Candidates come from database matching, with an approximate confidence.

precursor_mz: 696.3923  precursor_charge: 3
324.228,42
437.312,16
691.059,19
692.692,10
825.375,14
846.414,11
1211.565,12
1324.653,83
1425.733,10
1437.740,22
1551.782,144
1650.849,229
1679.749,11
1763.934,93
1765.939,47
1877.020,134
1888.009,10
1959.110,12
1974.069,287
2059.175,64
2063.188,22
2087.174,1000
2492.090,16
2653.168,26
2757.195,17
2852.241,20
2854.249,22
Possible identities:
#1 LPLIVNLIC[Carbamidomethyl]PQRPWPDR: confident, 99%
PTMs: carbamidomethylation on C9; Elemental formula: C96H155N27O23S; Share of listed intensity explained: 44%; Backbone bonds with an ion: 8 of 16; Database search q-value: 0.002; Protein match: Importin-5 (Ipo5, Q8BKC5); Position in protein: 865-881; Protein's organism: Mus musculus; Precursor neutral mass: 2086.155 Da; Termini: one end was not made by the enzyme; Order not shown by the fragments: C9-R17
Fragment ions: 324.228 [b3], 437.312 [b4], 1211.565 [y9], 1324.653 [y10], 1437.740 [y11], 1551.782 [y12], 1650.849 [y13], 1763.934 [y14], 1877.020 [y15], 1974.069 [y16]

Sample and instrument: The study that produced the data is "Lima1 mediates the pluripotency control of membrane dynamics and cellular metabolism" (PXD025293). Species of origin: Mus musculus. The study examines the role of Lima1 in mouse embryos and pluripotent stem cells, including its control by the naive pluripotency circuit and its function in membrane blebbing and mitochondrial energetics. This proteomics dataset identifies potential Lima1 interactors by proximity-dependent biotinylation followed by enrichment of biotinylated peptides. Experimental condition: treatment: proximity-dependent biotinylation of Lima1 interactors; extract: anti-biotin antibody enrichment of biotinylated peptides. The proteins were cleaved with trypsin. Mass spectrometer: timsTOF Pro. Where isotope peaks gave a fragment's charge, it was converted to its singly charged m/z.